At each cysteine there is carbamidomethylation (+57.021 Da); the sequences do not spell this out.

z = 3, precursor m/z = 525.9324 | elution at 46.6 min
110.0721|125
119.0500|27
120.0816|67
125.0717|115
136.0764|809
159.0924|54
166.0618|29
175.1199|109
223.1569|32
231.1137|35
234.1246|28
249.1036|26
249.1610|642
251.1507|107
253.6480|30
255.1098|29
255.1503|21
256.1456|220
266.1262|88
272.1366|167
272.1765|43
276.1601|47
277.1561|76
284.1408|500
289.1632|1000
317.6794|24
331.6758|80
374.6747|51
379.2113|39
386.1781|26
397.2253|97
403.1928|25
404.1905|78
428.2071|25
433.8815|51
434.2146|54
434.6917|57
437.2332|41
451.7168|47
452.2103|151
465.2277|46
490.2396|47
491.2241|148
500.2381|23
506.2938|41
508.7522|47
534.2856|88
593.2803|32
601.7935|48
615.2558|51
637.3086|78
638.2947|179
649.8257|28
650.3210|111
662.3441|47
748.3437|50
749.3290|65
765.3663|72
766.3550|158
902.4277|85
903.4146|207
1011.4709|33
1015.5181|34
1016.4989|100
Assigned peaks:
y1	175.12
y2	289.16
y3	404.19
y4	491.22
y5	638.29
y6	766.36
y7	903.41
y7++	452.21
y8	1016.50
y8++	508.75
y9++	601.79
y10++	650.32
y10+++	433.88
b2	277.16
y2-NH3	272.14
y3-H2O	386.18
y6-H2O	748.34
y6-NH3	749.33
y6-H2O++	374.67
y8-NH3++	500.24
y9-NH3++	593.28
b8-H2O++	534.29
a2	249.16
int IH-CO	223.16
int IH	251.15
int PW-CO	256.15
int HQ	266.13
int PW	284.14
int IHQ	379.21
int PWI	397.23
int WIH	437.23
int PWIHQ	662.34
imm H	110.07
imm F	120.08
imm Y	136.08
imm W	159.09
y10+++ 13C	434.21
Possible peptides:
  LYPWIHQFSN[Deamidated]NR, 99%
Chemical formula: C74H102N20O19
Calculated mass: 1574.7630 Da
Precursor mass error: +7.8 ppm
Intensity explained: 83%
Bonds covered: 10 of 11
Protein: Carnosine N-methyltransferase (CARNMT1, Q8N4J0)
Precursor neutral mass: 1574.775 Da

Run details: Organism: Homo sapiens. Proteins were digested with trypsin. Ion dissociation was performed by HCD.